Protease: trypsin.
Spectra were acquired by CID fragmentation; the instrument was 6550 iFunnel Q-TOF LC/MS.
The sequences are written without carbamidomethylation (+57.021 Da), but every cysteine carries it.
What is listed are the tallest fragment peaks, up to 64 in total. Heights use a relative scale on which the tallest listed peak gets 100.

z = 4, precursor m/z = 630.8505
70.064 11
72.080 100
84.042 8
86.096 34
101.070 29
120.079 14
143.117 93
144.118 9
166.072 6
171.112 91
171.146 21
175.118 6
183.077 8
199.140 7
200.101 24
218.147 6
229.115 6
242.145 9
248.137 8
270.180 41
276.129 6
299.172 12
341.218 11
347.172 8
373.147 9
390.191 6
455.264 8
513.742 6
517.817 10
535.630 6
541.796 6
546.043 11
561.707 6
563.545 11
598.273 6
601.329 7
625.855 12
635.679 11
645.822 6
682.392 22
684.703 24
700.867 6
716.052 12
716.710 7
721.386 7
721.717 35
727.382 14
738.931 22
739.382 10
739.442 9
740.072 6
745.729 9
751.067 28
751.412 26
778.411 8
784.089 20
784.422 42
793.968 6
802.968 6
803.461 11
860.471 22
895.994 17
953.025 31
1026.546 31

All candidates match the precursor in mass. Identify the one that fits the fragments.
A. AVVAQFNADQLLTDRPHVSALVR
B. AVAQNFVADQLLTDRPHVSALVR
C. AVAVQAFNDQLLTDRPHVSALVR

A - AVVAQFNADQLLTDRPHVSALVR. Matched ions (b and y): 19 for A, 12 for B and 15 for C.

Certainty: 99%
Ion assignments: 70.064 [imm. P]; 72.080 [imm. V]; 86.096 [imm. L/I]; 101.070 [imm. Q]; 120.079 [imm. F]; 143.117 [a2]; 171.112 [b2]; 175.118 [y1]; 200.101 [int(AQ)]; 270.180 [b3]; 299.172 [int(VAQ)]; 341.218 [b4]; 347.172 [int(AQF)]; 455.264 [y12^3]; 517.817 [y9^2]; 625.855 [y11^2]; 635.679 [y17^3]; 682.392 [y12^2]; 684.703 [y18^3]; 727.382 [y19^3]; 738.931 [y13^2]; 751.067 [y20^3]; 784.089 [y21^3]; 784.422 [y21^3 M+1]; 802.968 [y14^2]; 860.471 [y15^2]; 895.994 [y16^2]; 953.025 [y17^2]; 1026.546 [y18^2]